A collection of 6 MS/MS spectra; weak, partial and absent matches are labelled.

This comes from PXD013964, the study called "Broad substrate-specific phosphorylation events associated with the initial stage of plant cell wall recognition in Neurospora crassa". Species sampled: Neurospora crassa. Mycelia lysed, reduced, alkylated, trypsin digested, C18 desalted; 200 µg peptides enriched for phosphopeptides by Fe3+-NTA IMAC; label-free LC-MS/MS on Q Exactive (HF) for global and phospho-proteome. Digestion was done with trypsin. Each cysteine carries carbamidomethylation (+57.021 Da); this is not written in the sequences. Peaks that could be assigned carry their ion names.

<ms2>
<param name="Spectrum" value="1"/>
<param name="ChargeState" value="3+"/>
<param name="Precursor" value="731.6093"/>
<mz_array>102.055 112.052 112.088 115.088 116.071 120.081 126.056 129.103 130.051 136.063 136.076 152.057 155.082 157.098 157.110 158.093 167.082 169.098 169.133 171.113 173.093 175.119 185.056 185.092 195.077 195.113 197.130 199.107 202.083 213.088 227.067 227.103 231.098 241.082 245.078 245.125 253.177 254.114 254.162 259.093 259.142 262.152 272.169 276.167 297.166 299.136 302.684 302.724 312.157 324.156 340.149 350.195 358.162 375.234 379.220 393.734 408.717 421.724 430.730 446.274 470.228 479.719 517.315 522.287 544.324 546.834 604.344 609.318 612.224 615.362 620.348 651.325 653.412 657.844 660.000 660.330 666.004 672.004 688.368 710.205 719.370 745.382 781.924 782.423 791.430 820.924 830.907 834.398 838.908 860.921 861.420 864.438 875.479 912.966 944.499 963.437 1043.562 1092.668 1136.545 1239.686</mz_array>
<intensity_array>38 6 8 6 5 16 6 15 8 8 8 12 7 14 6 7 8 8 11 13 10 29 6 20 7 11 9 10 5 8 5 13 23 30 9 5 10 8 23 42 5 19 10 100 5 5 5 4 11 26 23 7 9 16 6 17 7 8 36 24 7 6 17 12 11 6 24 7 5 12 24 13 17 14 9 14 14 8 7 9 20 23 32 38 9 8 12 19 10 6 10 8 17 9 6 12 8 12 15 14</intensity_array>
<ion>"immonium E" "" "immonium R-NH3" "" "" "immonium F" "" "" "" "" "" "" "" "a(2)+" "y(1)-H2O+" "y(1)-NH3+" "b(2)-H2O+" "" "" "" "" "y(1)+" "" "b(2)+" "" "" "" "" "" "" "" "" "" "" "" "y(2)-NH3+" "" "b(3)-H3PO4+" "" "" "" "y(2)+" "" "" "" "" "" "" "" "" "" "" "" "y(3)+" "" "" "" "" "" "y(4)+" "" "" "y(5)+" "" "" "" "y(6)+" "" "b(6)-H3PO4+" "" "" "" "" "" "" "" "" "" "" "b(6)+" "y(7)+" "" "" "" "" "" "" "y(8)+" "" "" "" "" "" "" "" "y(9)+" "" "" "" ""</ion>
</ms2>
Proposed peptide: SPS(+79.97)DNEFDEEEDDSAAISR
Estimated probability: 0.60
Other candidates: S(+79.97)PSDNEFDEEEDDSAAISR - 0.40
The doubt is over which residue is modified.
Protein: Dynactin subunit (NCU16400, V5IQ39)

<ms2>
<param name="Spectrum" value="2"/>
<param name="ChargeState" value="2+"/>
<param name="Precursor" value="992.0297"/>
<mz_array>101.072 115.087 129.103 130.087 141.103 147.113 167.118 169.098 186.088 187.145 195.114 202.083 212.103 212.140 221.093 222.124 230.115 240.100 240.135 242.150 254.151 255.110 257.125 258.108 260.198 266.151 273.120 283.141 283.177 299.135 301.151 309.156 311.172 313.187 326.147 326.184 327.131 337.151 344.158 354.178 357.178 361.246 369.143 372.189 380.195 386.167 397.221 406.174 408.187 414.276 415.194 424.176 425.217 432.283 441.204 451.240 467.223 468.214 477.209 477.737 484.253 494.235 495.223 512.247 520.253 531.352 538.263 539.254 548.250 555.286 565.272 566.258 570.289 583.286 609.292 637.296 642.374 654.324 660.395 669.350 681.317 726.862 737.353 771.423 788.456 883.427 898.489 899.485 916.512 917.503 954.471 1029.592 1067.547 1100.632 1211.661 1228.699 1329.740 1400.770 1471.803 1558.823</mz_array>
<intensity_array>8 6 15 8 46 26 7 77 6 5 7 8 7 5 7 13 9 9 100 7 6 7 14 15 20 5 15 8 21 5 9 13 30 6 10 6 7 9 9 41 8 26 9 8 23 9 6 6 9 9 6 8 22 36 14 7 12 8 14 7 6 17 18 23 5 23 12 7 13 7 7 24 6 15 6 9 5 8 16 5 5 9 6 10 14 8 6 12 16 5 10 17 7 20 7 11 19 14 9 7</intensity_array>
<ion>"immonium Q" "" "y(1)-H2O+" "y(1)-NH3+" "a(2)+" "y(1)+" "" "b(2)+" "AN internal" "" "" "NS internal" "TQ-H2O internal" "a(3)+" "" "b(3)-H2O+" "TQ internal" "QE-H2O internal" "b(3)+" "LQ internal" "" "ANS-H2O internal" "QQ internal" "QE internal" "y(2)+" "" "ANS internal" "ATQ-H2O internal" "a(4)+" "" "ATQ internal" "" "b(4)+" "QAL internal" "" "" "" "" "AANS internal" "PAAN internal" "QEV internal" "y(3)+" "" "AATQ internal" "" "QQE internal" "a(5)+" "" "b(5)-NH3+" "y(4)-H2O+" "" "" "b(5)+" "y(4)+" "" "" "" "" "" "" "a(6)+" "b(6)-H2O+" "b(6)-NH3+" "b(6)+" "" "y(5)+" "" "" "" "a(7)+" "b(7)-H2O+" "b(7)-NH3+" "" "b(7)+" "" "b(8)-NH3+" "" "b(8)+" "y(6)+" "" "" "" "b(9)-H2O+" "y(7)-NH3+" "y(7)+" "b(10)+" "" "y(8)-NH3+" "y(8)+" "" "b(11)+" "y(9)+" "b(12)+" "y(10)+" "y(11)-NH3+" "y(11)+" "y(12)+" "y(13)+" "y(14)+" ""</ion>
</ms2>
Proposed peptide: APAANSAATQALQQEVATLK
Estimated probability: 0.99
Share of listed intensity explained: 77%
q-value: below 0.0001
Protein: Microtubule-associated protein RP/EB family member 1 (NCU00243, Q7RZW8)

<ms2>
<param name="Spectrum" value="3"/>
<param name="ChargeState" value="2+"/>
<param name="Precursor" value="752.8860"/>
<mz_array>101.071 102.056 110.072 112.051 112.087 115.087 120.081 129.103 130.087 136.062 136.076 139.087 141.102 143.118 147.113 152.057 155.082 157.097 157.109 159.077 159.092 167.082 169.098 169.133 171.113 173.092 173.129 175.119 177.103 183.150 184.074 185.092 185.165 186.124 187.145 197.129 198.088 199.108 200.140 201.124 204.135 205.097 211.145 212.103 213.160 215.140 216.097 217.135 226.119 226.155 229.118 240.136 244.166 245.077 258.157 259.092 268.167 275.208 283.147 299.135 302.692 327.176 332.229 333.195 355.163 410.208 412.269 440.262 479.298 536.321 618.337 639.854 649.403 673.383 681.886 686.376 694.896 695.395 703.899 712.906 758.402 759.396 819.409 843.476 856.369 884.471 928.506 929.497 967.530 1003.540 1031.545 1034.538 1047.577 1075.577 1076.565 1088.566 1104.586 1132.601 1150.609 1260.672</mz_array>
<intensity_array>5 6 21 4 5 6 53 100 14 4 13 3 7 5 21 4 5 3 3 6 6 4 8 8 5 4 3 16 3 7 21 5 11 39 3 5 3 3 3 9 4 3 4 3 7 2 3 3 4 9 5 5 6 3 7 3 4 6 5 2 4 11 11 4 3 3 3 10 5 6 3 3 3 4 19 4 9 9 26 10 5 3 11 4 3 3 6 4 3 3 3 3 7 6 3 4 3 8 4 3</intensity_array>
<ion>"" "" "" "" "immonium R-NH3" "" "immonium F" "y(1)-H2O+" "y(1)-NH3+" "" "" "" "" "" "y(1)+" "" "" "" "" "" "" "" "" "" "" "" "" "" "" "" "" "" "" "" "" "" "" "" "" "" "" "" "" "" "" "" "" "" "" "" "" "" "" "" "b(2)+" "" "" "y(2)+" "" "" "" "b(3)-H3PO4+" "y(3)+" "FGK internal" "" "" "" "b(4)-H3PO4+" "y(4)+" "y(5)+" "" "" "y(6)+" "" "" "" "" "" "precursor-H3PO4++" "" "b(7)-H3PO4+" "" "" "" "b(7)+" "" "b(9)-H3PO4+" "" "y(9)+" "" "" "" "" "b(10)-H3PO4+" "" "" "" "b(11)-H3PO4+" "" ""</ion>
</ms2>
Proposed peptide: RTS(+79.97)IFGNLGFGKK
Estimated probability: 0.95
Share of listed intensity explained: 40%
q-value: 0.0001
Protein: PH domain-containing protein (NCU00935, Q7SFB2)

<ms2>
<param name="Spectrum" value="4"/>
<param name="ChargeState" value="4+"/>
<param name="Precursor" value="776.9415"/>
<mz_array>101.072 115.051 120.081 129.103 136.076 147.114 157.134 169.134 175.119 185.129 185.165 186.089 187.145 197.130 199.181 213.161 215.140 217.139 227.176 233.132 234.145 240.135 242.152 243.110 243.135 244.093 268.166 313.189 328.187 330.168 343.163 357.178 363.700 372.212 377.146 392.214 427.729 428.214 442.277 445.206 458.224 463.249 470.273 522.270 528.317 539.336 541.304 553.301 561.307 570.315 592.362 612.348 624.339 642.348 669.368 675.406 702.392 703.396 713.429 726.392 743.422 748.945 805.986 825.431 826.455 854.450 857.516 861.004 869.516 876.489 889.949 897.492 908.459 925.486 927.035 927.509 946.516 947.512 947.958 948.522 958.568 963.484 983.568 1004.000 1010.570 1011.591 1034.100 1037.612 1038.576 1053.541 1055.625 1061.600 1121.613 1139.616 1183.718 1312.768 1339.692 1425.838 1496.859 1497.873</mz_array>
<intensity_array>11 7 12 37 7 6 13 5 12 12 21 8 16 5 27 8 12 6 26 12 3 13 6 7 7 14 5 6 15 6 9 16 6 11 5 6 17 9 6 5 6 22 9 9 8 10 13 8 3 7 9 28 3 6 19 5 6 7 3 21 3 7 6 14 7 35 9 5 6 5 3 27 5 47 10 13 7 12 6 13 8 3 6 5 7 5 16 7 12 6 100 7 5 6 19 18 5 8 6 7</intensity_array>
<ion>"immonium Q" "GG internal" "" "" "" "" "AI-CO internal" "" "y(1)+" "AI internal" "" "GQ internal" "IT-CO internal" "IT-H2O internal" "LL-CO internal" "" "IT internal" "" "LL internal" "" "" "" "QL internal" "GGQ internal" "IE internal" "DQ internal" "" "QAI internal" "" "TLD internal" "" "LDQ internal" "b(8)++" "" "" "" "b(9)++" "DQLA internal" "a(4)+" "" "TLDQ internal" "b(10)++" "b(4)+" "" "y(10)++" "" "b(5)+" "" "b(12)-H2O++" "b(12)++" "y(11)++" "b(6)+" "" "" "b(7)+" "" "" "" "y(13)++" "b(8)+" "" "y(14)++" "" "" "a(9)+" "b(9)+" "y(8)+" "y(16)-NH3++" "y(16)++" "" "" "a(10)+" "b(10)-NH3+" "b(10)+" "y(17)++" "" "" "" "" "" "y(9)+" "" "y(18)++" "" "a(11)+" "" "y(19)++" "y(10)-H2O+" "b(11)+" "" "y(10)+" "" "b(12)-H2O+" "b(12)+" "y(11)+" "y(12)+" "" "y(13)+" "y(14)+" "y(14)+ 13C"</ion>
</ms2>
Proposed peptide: ARIEAAGGQAITLDQLALEKPTGANTLLLR
Estimated probability: 0.99
Share of listed intensity explained: 69%
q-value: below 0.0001
Protein: 60S ribosomal protein L18 (NCU03988, Q7RXJ4)

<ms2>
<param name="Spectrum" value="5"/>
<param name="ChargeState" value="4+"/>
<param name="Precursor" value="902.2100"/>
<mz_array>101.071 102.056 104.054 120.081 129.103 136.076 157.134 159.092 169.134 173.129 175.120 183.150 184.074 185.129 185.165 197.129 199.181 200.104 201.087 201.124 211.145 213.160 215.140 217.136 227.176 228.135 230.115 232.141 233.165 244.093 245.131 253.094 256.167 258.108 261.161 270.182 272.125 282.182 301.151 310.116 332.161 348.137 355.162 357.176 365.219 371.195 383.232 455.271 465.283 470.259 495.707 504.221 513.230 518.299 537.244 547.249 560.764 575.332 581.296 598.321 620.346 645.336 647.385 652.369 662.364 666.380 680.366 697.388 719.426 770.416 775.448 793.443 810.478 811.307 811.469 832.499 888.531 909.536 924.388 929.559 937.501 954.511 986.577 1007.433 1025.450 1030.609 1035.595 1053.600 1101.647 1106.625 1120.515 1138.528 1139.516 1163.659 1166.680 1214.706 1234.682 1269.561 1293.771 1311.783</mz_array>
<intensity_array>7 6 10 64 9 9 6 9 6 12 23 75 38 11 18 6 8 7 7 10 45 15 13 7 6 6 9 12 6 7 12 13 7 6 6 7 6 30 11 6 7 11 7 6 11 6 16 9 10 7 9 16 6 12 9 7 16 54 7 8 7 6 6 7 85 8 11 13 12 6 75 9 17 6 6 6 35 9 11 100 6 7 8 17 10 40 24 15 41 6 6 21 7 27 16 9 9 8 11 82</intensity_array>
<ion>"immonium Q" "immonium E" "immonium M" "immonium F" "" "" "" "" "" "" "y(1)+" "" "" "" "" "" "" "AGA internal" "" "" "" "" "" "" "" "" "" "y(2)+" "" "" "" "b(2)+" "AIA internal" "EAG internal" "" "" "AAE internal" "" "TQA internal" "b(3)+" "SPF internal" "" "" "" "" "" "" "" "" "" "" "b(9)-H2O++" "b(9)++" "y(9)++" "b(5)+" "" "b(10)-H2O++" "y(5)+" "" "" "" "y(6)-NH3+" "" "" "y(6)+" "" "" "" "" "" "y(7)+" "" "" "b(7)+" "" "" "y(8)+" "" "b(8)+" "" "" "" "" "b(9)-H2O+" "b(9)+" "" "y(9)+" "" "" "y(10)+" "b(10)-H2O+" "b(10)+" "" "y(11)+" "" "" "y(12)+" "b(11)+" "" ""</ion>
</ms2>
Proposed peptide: DHGINCNLTLMFSLTQAIAAAEAGAFLISPFVGR
Estimated probability: 0.99
Share of listed intensity explained: 40%
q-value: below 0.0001
Protein: Transaldolase (NCU02136, Q7SE40)

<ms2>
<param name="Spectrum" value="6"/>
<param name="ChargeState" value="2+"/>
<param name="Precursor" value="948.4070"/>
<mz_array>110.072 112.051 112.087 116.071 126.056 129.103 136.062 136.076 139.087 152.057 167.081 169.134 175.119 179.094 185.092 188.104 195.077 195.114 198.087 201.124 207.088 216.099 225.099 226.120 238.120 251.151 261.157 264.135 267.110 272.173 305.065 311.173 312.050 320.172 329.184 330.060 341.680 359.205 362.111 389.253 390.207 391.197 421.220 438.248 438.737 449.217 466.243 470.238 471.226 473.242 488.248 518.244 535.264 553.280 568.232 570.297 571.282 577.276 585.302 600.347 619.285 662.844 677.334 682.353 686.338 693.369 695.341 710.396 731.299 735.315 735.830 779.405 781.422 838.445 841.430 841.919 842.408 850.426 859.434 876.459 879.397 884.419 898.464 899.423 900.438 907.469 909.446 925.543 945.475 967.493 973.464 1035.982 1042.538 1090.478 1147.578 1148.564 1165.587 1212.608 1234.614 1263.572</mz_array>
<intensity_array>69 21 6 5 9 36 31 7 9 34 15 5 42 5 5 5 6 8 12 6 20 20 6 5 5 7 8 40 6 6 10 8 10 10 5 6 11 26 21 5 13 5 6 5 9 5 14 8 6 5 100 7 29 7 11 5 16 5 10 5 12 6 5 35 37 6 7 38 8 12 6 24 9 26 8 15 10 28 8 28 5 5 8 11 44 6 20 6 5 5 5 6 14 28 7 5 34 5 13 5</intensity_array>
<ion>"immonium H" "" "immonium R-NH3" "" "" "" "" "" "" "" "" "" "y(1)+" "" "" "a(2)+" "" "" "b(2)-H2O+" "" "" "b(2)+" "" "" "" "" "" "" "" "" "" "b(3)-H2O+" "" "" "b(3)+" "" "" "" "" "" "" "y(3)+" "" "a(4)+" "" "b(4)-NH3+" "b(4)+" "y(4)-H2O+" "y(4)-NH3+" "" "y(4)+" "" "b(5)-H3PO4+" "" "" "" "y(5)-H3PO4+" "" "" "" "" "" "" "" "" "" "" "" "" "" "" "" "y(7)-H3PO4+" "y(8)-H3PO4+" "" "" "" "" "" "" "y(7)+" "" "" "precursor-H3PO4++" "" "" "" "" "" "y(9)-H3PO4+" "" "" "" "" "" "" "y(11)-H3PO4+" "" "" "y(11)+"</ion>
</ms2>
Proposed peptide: NTLHS(+79.97)PTEGPLT(+79.97)PSER
Estimated probability: 0.90
Share of listed intensity explained: 32%
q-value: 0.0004
Protein: Intracellular protein transporter (NCU06774, Q1K8Z5)